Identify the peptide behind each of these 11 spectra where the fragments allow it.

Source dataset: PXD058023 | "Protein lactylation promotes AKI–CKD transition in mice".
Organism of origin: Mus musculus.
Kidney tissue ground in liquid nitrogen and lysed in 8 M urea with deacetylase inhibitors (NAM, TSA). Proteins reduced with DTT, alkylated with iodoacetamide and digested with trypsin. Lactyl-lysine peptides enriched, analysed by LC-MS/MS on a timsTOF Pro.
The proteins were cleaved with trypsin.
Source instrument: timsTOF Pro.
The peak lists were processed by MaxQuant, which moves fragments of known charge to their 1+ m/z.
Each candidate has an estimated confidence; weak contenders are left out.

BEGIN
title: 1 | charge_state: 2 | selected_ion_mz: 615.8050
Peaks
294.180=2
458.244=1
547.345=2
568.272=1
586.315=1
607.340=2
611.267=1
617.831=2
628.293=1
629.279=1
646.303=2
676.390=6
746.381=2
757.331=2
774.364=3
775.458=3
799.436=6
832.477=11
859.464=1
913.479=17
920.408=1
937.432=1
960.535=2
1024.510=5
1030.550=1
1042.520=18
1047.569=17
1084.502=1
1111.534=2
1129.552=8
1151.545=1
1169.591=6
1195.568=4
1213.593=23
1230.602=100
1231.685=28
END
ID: TSENK(hib)QYFK (0.90)
Backbone bonds with an ion: 8 of 8
Ions assigned:
- 294.180: y2 +FK
- 799.436: y5 +K(hib)QY
- 913.479: y6 +N
- 1042.520: y7 +E
- 1129.552: y8 +S
- 646.303: b5
- 774.364: b6 +Q
- 937.432: b7 +Y
- 1084.502: b8 +F
- 568.272: y4-NH3
- 1024.510: y7-H2O
- 1111.534: y8-H2O
- 628.293: b5-H2O
- 629.279: b5-NH3
- 757.331: b6-NH3
- 920.408: b7-NH3
- 1230.602: precursor

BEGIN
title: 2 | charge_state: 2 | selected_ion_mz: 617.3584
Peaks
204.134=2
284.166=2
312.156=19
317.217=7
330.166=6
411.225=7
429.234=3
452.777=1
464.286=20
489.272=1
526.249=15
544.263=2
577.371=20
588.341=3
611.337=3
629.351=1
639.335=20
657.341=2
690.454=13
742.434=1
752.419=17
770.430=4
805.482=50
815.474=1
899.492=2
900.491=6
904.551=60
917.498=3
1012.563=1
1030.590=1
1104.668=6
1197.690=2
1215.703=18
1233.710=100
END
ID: EK(lac)VDLLFLGK (0.90)
Backbone bonds with an ion: 8 of 9
Ions assigned:
- 204.134: y2 +GK
- 317.217: y3 +L
- 464.286: y4 +F
- 577.371: y5 +L
- 690.454: y6 +L
- 805.482: y7 +D
- 904.551: y8 +V
- 452.777: y8²⁺
- 1104.668: y9 +K(lac)
- 330.166: b2 +EK(lac)
- 429.234: b3 +V
- 544.263: b4 +D
- 657.341: b5 +L
- 770.430: b6 +L
- 917.498: b7 +F
- 1030.590: b8 +L
- 312.156: b2-H2O
- 411.225: b3-H2O
- 526.249: b4-H2O
- 639.335: b5-H2O
- 752.419: b6-H2O
- 899.492: b7-H2O
- 1012.563: b8-H2O
- 629.351: a5
- 742.434: a6
- 1233.710: precursor
- 489.272: DLLF internal

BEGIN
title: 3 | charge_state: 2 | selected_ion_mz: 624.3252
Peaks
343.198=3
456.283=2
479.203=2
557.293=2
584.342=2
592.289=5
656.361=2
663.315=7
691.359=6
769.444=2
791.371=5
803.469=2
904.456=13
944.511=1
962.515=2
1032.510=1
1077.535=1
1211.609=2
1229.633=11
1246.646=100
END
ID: K(hib)QLQDEMLR via the M+1 peak (0.90)
Backbone bonds with an ion: 4 of 8 | Taxon: Mus musculus
Ions assigned:
- 663.315: y5
- 791.371: y6 +Q
- 904.456: y7 +L
- 1032.510: y8 +Q
- 343.198: b2 +K(hib)Q
- 456.283: b3 +L
- 584.342: b4 +Q
- 1246.646: precursor

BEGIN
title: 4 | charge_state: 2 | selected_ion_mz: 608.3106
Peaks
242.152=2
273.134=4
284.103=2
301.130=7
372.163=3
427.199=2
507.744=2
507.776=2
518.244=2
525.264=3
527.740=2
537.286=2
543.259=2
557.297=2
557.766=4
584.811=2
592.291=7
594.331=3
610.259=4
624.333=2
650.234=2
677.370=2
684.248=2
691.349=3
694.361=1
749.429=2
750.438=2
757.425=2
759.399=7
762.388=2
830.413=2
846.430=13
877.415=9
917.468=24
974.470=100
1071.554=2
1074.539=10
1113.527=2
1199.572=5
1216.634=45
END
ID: AAVPDAVGK(lac)C(cam)R (0.90)
Backbone bonds with an ion: 5 of 10
Ions assigned:
- 592.291: y4
- 691.349: y5 +V
- 762.388: y6 +A
- 877.415: y7 +D
- 974.470: y8 +P
- 242.152: b3 +AAV
- 525.264: b6 +PDA
- 624.333: b7 +V

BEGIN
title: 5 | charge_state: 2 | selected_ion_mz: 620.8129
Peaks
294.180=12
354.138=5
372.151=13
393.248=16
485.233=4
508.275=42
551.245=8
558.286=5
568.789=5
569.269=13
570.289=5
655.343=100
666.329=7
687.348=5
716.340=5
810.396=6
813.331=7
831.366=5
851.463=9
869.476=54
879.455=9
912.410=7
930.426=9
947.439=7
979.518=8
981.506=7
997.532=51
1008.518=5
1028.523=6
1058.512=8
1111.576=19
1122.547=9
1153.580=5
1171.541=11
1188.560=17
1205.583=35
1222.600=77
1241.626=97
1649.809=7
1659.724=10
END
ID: ENQK(hib)FDVFK (0.90)
Backbone bonds with an ion: 7 of 8 | Taxon: Mus musculus
Ions assigned:
- 294.180: y2 +FK
- 393.248: y3 +V
- 508.275: y4 +D
- 655.343: y5 +F
- 869.476: y6 +K(hib)
- 997.532: y7 +Q
- 1111.576: y8 +N
- 372.151: b3 +ENQ
- 947.439: b7
- 851.463: y6-H2O
- 979.518: y7-H2O
- 354.138: b3-H2O
- 930.426: b7-NH3

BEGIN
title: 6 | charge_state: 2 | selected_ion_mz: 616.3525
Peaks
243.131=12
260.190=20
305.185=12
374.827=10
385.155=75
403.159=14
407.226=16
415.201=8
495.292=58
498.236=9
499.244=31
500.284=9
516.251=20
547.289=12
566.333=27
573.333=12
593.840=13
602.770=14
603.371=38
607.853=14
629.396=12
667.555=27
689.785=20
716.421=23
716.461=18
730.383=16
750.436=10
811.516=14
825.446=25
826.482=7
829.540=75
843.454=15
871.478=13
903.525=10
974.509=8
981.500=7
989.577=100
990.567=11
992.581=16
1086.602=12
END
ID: EIC(cam)LLKELK(hib) (0.70); alternatively EIC(cam)LLK(hib)ELK (0.20)
The peaks do not settle the modification site.
Taxon: Mus musculus
Ions assigned (top candidate):
- 603.371: y4
- 716.461: y5 +L
- 829.540: y6 +L
- 989.577: y7 +C(cam)
- 495.292: y7²⁺
- 243.131: b2 +EI
- 516.251: b4 +C(cam)L
- 500.284: b8²⁺
- 385.155: b3-H2O
- 498.236: b4-H2O

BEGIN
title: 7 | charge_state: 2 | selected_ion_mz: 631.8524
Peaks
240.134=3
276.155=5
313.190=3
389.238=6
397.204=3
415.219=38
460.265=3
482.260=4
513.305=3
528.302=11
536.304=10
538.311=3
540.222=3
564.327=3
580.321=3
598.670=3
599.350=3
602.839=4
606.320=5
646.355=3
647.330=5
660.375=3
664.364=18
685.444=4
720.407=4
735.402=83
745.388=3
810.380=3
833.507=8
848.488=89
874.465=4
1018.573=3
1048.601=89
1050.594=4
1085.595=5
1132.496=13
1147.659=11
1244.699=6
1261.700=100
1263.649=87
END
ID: DVK(lac)LAQFIEK (0.90)
Backbone bonds with an ion: 8 of 9 | Taxon: Mus musculus
Ions assigned:
- 276.155: y2 +EK
- 389.238: y3 +I
- 536.304: y4 +F
- 664.364: y5 +Q
- 735.402: y6 +A
- 848.488: y7 +L
- 1048.601: y8 +K(lac)
- 1147.659: y9 +V
- 415.219: b3 +DVK(lac)
- 528.302: b4 +L
- 874.465: b7 +AQF
- 646.355: y5-H2O
- 397.204: b3-H2O
- 513.305: K(lac)LAQ internal

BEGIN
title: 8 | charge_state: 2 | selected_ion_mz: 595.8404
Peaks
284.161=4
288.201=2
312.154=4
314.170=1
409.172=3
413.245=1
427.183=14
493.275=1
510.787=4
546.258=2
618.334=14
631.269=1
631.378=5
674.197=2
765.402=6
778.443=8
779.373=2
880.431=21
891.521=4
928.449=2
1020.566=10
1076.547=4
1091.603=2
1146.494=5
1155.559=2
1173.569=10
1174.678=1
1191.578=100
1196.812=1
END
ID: VAELFEK(hib)LR (0.90)
Backbone bonds with an ion: 6 of 8 | Taxon: Mus musculus
Ions assigned:
- 288.201: y2 +LR
- 631.378: y4 +EK(hib)
- 778.443: y5 +F
- 891.521: y6 +L
- 1020.566: y7 +E
- 510.787: y7²⁺
- 1091.603: y8 +A

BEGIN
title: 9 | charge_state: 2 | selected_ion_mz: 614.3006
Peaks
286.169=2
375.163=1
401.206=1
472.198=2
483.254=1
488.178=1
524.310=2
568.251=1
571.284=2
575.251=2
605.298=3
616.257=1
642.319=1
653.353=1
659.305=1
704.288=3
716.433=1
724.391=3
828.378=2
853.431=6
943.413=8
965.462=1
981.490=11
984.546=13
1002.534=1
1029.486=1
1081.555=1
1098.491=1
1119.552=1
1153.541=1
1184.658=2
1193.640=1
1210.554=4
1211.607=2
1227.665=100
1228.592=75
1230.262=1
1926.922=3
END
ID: M(ox)VQEAEK(hib)YK (0.25); alternatively M(ox)VQEAEKYK(hib) (0.10); alternatively something unlisted (0.65)
The peaks do not settle the modification site.
Ions assigned (top candidate):
- 524.310: y3 +K(hib)YK
- 653.353: y4 +E
- 724.391: y5 +A
- 853.431: y6 +E
- 981.490: y7 +Q
- 575.251: b5
- 704.288: b6 +E
- 605.298: precursor-H2O²⁺

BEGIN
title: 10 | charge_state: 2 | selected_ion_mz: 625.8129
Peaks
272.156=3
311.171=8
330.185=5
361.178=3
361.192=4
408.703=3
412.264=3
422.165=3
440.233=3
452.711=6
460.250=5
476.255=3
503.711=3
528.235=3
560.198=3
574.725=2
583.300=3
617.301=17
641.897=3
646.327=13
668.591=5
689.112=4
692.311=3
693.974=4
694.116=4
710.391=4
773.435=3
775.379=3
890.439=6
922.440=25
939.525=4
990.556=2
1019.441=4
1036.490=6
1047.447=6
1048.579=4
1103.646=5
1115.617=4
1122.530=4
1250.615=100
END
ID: K(hib)NFEWVADR (0.90)
Backbone bonds with an ion: 6 of 8 | Taxon: Mus musculus
Ions assigned:
- 361.178: y3 +ADR
- 460.250: y4 +V
- 646.327: y5 +W
- 775.379: y6 +E
- 922.440: y7 +F
- 1036.490: y8 +N
- 476.255: b3 +K(hib)NF
- 890.439: b6 +EWV
- 452.711: y7-H2O²⁺
- 1019.441: y8-NH3
- 311.171: b2-H2O
- 617.301: precursor-NH3²⁺
- 1250.615: precursor

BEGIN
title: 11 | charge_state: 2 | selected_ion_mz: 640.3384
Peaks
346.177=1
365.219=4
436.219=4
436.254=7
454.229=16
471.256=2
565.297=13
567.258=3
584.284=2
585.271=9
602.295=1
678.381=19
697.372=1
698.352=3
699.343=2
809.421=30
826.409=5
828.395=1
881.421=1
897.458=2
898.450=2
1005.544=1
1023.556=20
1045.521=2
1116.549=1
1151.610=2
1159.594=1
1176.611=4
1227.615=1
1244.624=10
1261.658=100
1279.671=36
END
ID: QQK(hib)MLEAFAK (0.90)
Backbone bonds with an ion: 7 of 9 | Taxon: Mus musculus
Ions assigned:
- 365.219: y3 +FAK
- 436.254: y4 +A
- 565.297: y5 +E
- 678.381: y6 +L
- 809.421: y7 +M
- 1023.556: y8 +K(hib)
- 1151.610: y9 +Q
- 471.256: b3 +QQK(hib)
- 602.295: b4 +M
- 1005.544: y8-H2O
- 454.229: b3-NH3
- 584.284: b4-H2O
- 585.271: b4-NH3
- 697.372: b5-H2O
- 698.352: b5-NH3
- 826.409: b6-H2O
- 1279.671: precursor
- 346.177: K(hib)M internal